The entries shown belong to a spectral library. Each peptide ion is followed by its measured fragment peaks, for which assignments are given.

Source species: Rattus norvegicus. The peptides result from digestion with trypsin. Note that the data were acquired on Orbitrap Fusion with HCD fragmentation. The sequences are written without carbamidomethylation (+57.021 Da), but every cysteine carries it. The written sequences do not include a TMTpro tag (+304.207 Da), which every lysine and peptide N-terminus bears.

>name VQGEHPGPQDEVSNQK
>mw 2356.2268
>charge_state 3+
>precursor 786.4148
x: 718.405, h: 100, label: b4
x: 855.463, h: 70, label: b5
x: 780.453, h: 53, label: y4
x: 827.469, h: 46, label: a5
x: 451.319, h: 44, label: y1
x: 404.282, h: 41, label: b1
x: 751.891, h: 37, label: y11++
x: 428.235, h: 34, label: b5++
x: 495.219, h: 24, label: PGPQD internal
x: 675.342, h: 23, label: b10++
x: 305.214, h: 22, label: whole tag
x: 579.378, h: 22, label: y2
x: 739.863, h: 21, label: b11++
x: 879.521, h: 21, label: y5
x: 532.341, h: 20, label: b2
x: 690.410, h: 20, label: a4
x: 693.421, h: 19, label: y3
x: 380.193, h: 19, label: PGPQ internal
x: 230.170, h: 18
x: 505.272, h: 18, label: b7++
x: 589.362, h: 16, label: b3
x: 376.288, h: 15, label: a1
x: 341.145, h: 14, label: PQD internal
x: 226.118, h: 13, label: PQ internal
x: 1123.590, h: 13, label: y7
x: 449.214, h: 12
x: 414.238, h: 11
x: 1008.562, h: 11, label: y6
x: 470.188, h: 11, label: PQDE internal
x: 388.288, h: 11
x: 1101.559, h: 10
x: 674.854, h: 10, label: y9++
x: 173.499, h: 9
x: 695.333, h: 9
x: 780.742, h: 8, label: parent-NH3+++
x: 233.180, h: 8
x: 624.261, h: 8, label: PGPQDE internal
x: 1099.052, h: 8
x: 562.352, h: 8, label: y2-NH3
x: 725.865, h: 7
x: 1502.774, h: 7, label: y11
x: 476.762, h: 7, label: b6++
x: 723.330, h: 7
x: 789.397, h: 7, label: b12++
x: 1101.059, h: 6
x: 477.208, h: 6
x: 352.197, h: 6
x: 717.402, h: 6
x: 743.380, h: 6, label: y11-NH3++
x: 763.426, h: 6, label: y4-NH3
x: 775.399, h: 6
x: 155.081, h: 6, label: PG internal
x: 398.167, h: 5, label: GPQD internal
x: 606.251, h: 5
x: 1342.639, h: 5
x: 1348.698, h: 5, label: y9
x: 569.256, h: 5, label: PQDEV internal
x: 269.160, h: 5
x: 606.388, h: 5
x: 617.828, h: 5, label: b9++
x: 235.119, h: 5, label: HP internal
x: 811.416, h: 5, label: y12-H2O++
x: 603.831, h: 5
x: 1405.722, h: 4, label: y10
x: 1347.657, h: 4
x: 1009.538, h: 4, label: b7
x: 1345.647, h: 4
x: 666.336, h: 4, label: b10-H2O++
x: 496.267, h: 4, label: b7-H2O++
x: 990.554, h: 4, label: y6-H2O
x: 348.257, h: 4
x: 411.223, h: 4
x: 1052.464, h: 4
x: 478.192, h: 4
x: 232.177, h: 4
x: 854.462, h: 4
x: 686.346, h: 4
x: 405.232, h: 4
x: 596.267, h: 3
x: 991.535, h: 3, label: b7-H2O
x: 700.346, h: 3
x: 541.261, h: 3
x: 407.167, h: 3
x: 1234.630, h: 3
x: 820.420, h: 3, label: y12++
x: 435.162, h: 3
x: 376.251, h: 3
x: 810.361, h: 3
x: 952.517, h: 3, label: b6
x: 288.203, h: 3
x: 811.474, h: 3
x: 283.140, h: 3, label: GPQ internal
x: 1341.643, h: 3
x: 1325.612, h: 3
x: 1070.477, h: 3
x: 1090.039, h: 3
x: 432.187, h: 3
x: 665.847, h: 3, label: y9-H2O++
x: 694.328, h: 3
x: 344.144, h: 3, label: DEV internal
Certainty: 99%

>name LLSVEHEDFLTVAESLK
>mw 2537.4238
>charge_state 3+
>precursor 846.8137
x: 614.330, h: 100, label: b8++
x: 451.319, h: 39, label: y1
x: 687.864, h: 29, label: b9++
x: 673.867, h: 26
x: 492.295, h: 24, label: b6++
x: 785.924, h: 24, label: b11-H2O++
x: 556.816, h: 21, label: b7++
x: 851.515, h: 19, label: y5
x: 651.435, h: 19, label: y3
x: 618.414, h: 15, label: b3
x: 564.403, h: 13, label: y2
x: 717.482, h: 11, label: b4
x: 780.478, h: 11, label: y4
x: 418.298, h: 11, label: b1
x: 1051.630, h: 9, label: y7
x: 305.214, h: 9, label: whole tag
x: 267.108, h: 9, label: EH internal
x: 531.382, h: 9, label: b2
x: 173.499, h: 9
x: 382.135, h: 8, label: HED internal
x: 744.406, h: 8, label: b10++
x: 230.170, h: 8
x: 605.324, h: 7, label: b8-H2O++
x: 950.582, h: 7, label: y6
x: 699.472, h: 5, label: b4-H2O
x: 604.362, h: 5
x: 1034.619, h: 5
x: 120.081, h: 4, label: immonium F
x: 613.829, h: 4
x: 542.819, h: 4
x: 390.303, h: 4, label: a1
x: 650.864, h: 4
x: 586.343, h: 4
x: 428.235, h: 4
x: 364.125, h: 4, label: HED-H2O internal
x: 963.581, h: 4
x: 249.098, h: 4, label: EH-H2O internal
x: 478.298, h: 4
x: 600.404, h: 3, label: b3-H2O
x: 850.501, h: 3
x: 646.409, h: 3
x: 730.410, h: 3
x: 239.114, h: 3, label: EH-CO internal
x: 598.388, h: 3
x: 665.363, h: 3
x: 983.583, h: 3, label: b6
x: 542.290, h: 3
x: 818.530, h: 3
x: 201.123, h: 3, label: LS internal
x: 727.431, h: 3
x: 173.128, h: 3, label: LS-CO internal
x: 221.103, h: 2
x: 388.288, h: 2
x: 511.178, h: 2, label: EHED internal
x: 795.432, h: 2, label: b11++ iso1
x: 844.464, h: 2, label: b12++
x: 883.521, h: 2
x: 725.324, h: 2
x: 233.180, h: 2
x: 578.337, h: 2
x: 483.290, h: 2, label: b6-H2O++
x: 689.487, h: 2, label: a4
x: 529.204, h: 2, label: HEDF internal
x: 493.168, h: 2
x: 175.119, h: 2
x: 371.214, h: 2
x: 776.919, h: 2
x: 1127.591, h: 2
x: 501.210, h: 2
x: 678.859, h: 2, label: b9-H2O++
x: 835.460, h: 2, label: b12-H2O++
x: 794.930, h: 2, label: b11++
x: 187.107, h: 2, label: SV internal
x: 415.745, h: 2
x: 707.405, h: 2
x: 232.177, h: 2
x: 762.467, h: 2, label: y4-H2O
x: 721.402, h: 2
x: 772.916, h: 2
x: 1164.717, h: 2, label: y8
x: 392.145, h: 2, label: EDF internal
x: 1227.656, h: 2, label: b8
x: 450.315, h: 1
x: 687.363, h: 1
x: 344.197, h: 1
x: 1033.619, h: 1, label: y7-H2O
x: 998.547, h: 1
x: 469.293, h: 1
x: 243.134, h: 1
x: 735.904, h: 1, label: b10-H2O++ iso1
x: 323.225, h: 1
x: 1112.625, h: 1, label: b7
x: 735.397, h: 1, label: b10-H2O++
x: 1072.531, h: 1
x: 270.109, h: 1
x: 215.139, h: 1, label: LT internal
x: 1067.520, h: 1
x: 955.590, h: 1, label: a6
x: 572.344, h: 1
x: 1411.705, h: 1
Certainty: 99%

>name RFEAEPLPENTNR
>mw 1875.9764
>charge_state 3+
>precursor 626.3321
x: 730.347, h: 100, label: y6
x: 940.484, h: 70, label: y8
x: 517.783, h: 65, label: b6++
x: 469.256, h: 57, label: b5++
x: 861.435, h: 54
x: 175.119, h: 49, label: y1
x: 574.325, h: 42, label: b7++
x: 455.259, h: 39
x: 560.327, h: 37
x: 504.252, h: 36, label: y4
x: 858.927, h: 35
x: 860.934, h: 29
x: 369.216, h: 25, label: b3++
x: 227.102, h: 18, label: EP internal
x: 633.295, h: 18, label: y5
x: 713.321, h: 17, label: y6-NH3
x: 937.505, h: 17, label: b5
x: 183.149, h: 16, label: PL-CO internal
x: 920.479, h: 16, label: b5-NH3
x: 365.677, h: 15, label: y6++
x: 341.145, h: 15, label: PEN internal
x: 858.427, h: 15
x: 791.436, h: 15, label: b4-NH3
x: 852.924, h: 15
x: 720.399, h: 14, label: b3-NH3
x: 272.135, h: 13, label: y2-NH3
x: 687.372, h: 12, label: b9++
x: 1119.646, h: 12, label: a7
x: 487.226, h: 12, label: y4-NH3
x: 355.219, h: 10
x: 1140.564, h: 10, label: y10
x: 231.161, h: 10, label: b1++
x: 390.738, h: 10
x: 1147.642, h: 10, label: b7
x: 404.735, h: 10, label: b4++
x: 418.298, h: 9
x: 843.430, h: 9, label: y7
x: 199.107, h: 9, label: EP-CO internal
x: 909.510, h: 9, label: a5
x: 451.320, h: 8
x: 591.357, h: 8, label: b2-NH3
x: 849.915, h: 7
x: 852.423, h: 7
x: 230.170, h: 7
x: 1416.672, h: 7, label: y12
x: 444.289, h: 7
x: 278.182, h: 7
x: 1096.590, h: 7
x: 158.092, h: 6, label: y1-NH3
x: 923.456, h: 6, label: y8-NH3
x: 442.193, h: 6, label: PENT internal
x: 1069.526, h: 6, label: y9
x: 873.424, h: 6
x: 782.388, h: 6
x: 216.098, h: 6, label: NT internal
x: 744.394, h: 6, label: b10++
x: 289.162, h: 6, label: y2
x: 1090.573, h: 6
x: 964.531, h: 6
x: 173.502, h: 6
x: 1095.585, h: 6
x: 696.294, h: 6
x: 875.934, h: 5
x: 360.703, h: 5, label: b3-NH3++
x: 305.214, h: 5, label: whole tag
x: 323.225, h: 5
x: 777.369, h: 5
x: 670.315, h: 5
x: 993.524, h: 5
x: 617.833, h: 5
x: 620.329, h: 5, label: parent-H2O+++
x: 390.209, h: 5, label: y3
x: 556.236, h: 5, label: PENTN internal
x: 992.525, h: 5
x: 277.118, h: 5, label: FE internal
x: 120.081, h: 4, label: immonium F
x: 737.426, h: 4, label: b3
x: 255.109, h: 4
x: 1094.584, h: 4
x: 211.144, h: 4, label: PL internal
x: 673.375, h: 4
x: 470.199, h: 4
x: 553.267, h: 4
x: 396.222, h: 4, label: b4-NH3++
x: 356.156, h: 4
x: 780.380, h: 4
x: 959.513, h: 4
x: 468.755, h: 3
x: 313.700, h: 3
x: 808.462, h: 3, label: b4
x: 991.521, h: 3
x: 824.413, h: 3
x: 880.441, h: 3
x: 424.182, h: 3
x: 201.087, h: 3, label: EA internal
x: 749.373, h: 3
x: 373.183, h: 3, label: y3-NH3
x: 776.370, h: 3
x: 1051.518, h: 3, label: y9-H2O
x: 754.392, h: 3
Certainty: 99%